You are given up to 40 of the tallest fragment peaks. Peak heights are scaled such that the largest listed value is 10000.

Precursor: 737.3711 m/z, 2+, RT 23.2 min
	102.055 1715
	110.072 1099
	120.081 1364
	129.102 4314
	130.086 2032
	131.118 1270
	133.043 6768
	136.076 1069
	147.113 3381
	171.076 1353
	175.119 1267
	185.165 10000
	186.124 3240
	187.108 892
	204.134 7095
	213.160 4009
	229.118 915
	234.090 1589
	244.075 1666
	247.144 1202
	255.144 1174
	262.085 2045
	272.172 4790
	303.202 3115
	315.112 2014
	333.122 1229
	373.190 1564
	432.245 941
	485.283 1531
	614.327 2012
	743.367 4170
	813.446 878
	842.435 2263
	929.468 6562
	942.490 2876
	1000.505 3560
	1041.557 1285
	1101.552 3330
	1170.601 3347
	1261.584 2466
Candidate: VIC[Carbamidomethyl]TASVEENVPR
Match confidence: high
Mods: carbamidomethylation on C3
Chemical formula: C61H104N18O22S
Calculated monoisotopic mass: 1472.7293 Da
Cleavages seen: 10 of 12
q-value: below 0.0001
Residues the ladder does not order: V1-I2, N10-V11
Assigned peaks:
	102.055 1715 imm(E)
	110.072 1099 ?
	120.081 1364 ?
	129.102 4314 ?
	130.086 2032 ?
	131.118 1270 ?
	133.043 6768 imm(C(cam))
	136.076 1069 ?
	147.113 3381 ?
	171.076 1353 ?
	175.119 1267 y1
	185.165 10000 a2
	186.124 3240 ?
	187.108 892 SV internal
	204.134 7095 ?
	213.160 4009 b2
	229.118 915 VE internal
	234.090 1589 C[Carbamidomethyl]T-CO internal
	244.075 1666 C[Carbamidomethyl]T-H2O internal
	247.144 1202 ?
	255.144 1174 y2-NH3
	262.085 2045 C[Carbamidomethyl]T internal
	272.172 4790 y2
	303.202 3115 ?
	315.112 2014 C[Carbamidomethyl]TA-H2O internal
	333.122 1229 C[Carbamidomethyl]TA internal
	373.190 1564 b3
	432.245 941 ?
	485.283 1531 y4
	614.327 2012 y5
	743.367 4170 y6
	813.446 878 ?
	842.435 2263 y7
	929.468 6562 y8
	942.490 2876 ?
	1000.505 3560 y9
	1041.557 1285 ?
	1101.552 3330 y10
	1170.601 3347 ?
	1261.584 2466 y11
Another precursor seems to contribute: RIEEITAEVEVGK, charge 2, m/z 736.90; its peaks: y1 (147.113); y2 (204.134); y3 (303.202); y4 (432.245); b7 (813.446); b8 (942.490); b9 (1041.557); b10 (1170.601)

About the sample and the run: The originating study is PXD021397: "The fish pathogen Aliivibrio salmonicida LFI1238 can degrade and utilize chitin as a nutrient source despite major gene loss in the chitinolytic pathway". Derived from Aliivibrio salmonicida LFI1238. Recorded for this sample: strain: LFI1238; medium: minimal medium with 1% beta-chitin as sole carbon source; time: mid-exponential phase. The protease here was trypsin. How were the spectra acquired? On Q Exactive, using HCD.